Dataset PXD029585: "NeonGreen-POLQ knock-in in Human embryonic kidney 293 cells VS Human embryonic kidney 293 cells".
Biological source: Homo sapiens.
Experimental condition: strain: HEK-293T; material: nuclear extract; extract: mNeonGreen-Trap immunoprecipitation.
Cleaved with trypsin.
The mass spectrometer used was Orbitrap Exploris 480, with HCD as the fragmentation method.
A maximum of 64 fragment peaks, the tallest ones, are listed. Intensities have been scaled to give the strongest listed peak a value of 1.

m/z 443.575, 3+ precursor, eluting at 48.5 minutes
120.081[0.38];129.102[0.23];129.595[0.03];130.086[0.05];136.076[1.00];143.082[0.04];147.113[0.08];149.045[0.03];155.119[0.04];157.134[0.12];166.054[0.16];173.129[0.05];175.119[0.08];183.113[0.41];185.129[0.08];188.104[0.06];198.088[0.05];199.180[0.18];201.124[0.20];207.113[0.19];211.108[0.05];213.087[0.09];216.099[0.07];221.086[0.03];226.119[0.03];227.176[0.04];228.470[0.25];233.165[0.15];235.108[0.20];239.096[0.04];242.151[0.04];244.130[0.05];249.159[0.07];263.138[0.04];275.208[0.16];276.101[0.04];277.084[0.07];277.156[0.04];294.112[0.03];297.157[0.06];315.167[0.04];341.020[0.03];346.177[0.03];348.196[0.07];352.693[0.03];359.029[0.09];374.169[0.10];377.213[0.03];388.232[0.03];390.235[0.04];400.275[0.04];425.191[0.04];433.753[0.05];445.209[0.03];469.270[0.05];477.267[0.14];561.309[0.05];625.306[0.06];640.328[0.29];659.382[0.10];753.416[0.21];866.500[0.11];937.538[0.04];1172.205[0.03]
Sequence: EVYALLYSDKK
Match probability: 99%
Monoisotopic mass: 1327.7024 Da
Matched intensity: 43%
Cleavages seen: 8 of 10
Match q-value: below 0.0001
Protein: DNA methyltransferase 1-associated protein 1 (DMAP1, Q9NPF5)
Observed mass: 1327.703 Da
Assigned peaks: 136.076: imm. Y; 640.328: y5; 129.102: y1-18; 753.416: y6; 201.124: a2; 275.208: y2; 477.267: y4; 866.500: y7; 374.169: b3-18; 147.113: y1; 130.086: y1-17; 469.270: y8^2+; 433.753: y7^2+; 211.108: b2-18; 937.538: y8; 390.235: y3; 445.209: b4-18; 377.213: y6^2+; 129.595: y2-17^2+